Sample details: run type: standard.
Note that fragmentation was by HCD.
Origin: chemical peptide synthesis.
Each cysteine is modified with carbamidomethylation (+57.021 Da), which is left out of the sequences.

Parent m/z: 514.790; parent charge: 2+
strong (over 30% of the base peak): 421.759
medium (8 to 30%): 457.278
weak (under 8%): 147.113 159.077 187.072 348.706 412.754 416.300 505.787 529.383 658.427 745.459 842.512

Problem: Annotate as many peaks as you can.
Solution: y1 (147.113), y3 (416.300), y4 (529.383), y5 (658.427), y6 (745.459), y7 (842.512), y7²⁺ (421.759), y8²⁺ (457.278), b2 (187.072), y7-H2O²⁺ (412.754), a2 (159.077), p-H2O²⁺ (505.787)

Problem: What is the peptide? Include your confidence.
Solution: DAPSELLRK, 99%

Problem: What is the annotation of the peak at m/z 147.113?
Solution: Ion: y1. m/z: 147.113. Corresponds to the last residue (K), charge 1+.

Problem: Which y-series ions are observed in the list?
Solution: y1, y3, y4, y5, y6, y7 and y8.

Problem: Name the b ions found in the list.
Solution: b2.